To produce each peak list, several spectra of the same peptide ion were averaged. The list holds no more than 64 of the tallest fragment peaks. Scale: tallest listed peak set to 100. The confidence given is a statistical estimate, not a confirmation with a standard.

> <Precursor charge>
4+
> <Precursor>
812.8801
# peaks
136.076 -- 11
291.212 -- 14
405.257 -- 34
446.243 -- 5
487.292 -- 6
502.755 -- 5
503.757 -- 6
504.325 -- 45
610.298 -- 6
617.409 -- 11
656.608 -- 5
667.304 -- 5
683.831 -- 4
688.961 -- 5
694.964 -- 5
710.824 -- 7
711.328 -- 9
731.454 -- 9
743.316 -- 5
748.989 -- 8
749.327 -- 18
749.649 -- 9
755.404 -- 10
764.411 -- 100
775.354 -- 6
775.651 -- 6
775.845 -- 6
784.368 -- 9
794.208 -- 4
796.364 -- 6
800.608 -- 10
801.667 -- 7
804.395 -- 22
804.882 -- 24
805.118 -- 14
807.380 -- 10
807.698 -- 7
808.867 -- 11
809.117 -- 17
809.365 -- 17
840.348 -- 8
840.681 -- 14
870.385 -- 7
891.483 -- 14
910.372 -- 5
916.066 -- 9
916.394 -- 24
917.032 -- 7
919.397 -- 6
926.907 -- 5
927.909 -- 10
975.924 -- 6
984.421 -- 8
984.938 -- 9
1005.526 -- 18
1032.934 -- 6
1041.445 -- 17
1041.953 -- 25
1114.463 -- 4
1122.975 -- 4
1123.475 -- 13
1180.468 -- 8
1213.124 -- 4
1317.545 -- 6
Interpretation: (itraq4)-NDDK(itraq4)QDNTNSFGNNNNYNC(cam)NIVNK(itraq4)
Probability: 0.99
Runners-up: none found
Modified residues: an iTRAQ 4-plex tag on the N-terminus, an iTRAQ 4-plex tag on K4, carbamidomethylation on C19 and an iTRAQ 4-plex tag on K24 | Chemical formula: C124[13C]9H206N41[15N]3O49S | Theoretical neutral mass: 3247.4914 Da | Explained intensity: 34%
Fragment annotation: 136.08 = Imm-Y, 291.21 = y1, 405.26 = y2, 446.24 = y6++, 487.29 = y3-NH3, 502.76 = b6++, 504.33 = y3, 610.30 = b8++, 617.41 = y4, 667.30 = b9++, 710.82 = b10++, 711.33 = b10++ 13C, 731.45 = y5, 775.35 = b11-H2O++, 775.85 = b11-NH3++, 784.37 = b11++, 804.40 = y12-NH3++, 891.48 = y6, 926.91 = b14++, 1005.53 = y7, 1114.46 = y18-NH3++, 1122.98 = y18++

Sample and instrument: The sample analysed here came from Plasmodium falciparum. The fragmentation method was HCD.